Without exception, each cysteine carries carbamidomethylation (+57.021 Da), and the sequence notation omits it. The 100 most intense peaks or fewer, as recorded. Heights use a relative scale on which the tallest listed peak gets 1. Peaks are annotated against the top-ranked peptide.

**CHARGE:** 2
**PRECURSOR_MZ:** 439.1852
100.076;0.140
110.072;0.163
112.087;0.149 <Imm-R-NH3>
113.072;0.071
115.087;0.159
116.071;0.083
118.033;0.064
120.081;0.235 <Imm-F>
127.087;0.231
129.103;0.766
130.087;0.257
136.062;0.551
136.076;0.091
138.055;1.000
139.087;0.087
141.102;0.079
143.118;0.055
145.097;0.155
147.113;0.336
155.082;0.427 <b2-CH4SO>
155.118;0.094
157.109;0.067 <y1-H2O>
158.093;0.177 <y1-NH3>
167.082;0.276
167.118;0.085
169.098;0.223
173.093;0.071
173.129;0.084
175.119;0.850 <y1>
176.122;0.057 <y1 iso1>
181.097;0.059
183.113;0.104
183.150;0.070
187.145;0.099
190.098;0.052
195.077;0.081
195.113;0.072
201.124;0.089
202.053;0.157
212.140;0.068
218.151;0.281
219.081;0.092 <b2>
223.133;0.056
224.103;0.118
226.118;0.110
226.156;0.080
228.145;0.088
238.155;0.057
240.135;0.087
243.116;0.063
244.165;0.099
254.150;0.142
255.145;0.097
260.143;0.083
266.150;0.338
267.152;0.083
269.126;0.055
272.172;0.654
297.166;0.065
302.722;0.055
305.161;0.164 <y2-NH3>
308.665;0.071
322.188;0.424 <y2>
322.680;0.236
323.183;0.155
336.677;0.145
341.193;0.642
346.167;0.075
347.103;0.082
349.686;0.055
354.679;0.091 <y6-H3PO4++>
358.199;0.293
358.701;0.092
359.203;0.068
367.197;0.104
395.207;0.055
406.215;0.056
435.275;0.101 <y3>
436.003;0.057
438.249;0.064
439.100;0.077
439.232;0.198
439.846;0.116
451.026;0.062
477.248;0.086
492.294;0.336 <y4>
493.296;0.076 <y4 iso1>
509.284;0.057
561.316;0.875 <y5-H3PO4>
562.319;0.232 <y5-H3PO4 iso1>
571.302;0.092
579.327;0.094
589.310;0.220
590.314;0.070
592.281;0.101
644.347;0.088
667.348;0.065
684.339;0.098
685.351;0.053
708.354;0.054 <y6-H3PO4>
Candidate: AM(ox)S(ph)GIFR [near certain, 99%]
Mods: oxidation on M2 and phosphorylation on S3
Precursor error: -0.7 ppm
Intensity explained: 26%
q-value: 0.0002
Source protein: Serine/threonine protein kinase (ptk-2, Q7SDZ6)
Observed mass: 876.356 Da
Order not shown by the fragments: A1-M2

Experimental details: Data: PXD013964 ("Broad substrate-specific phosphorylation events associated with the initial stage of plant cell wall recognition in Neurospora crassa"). The sample was taken from Neurospora crassa. Experimental condition: strain: FGSC 2489; genotype: wild type; medium: Vogel's salts, pre-grown on 2% sucrose; treatment: D-xylose; dose: 2 mM; time: 2 minute; extract: IMAC phosphopeptide enrichment. Proteolysis: trypsin. Mass spectrometer: Q Exactive.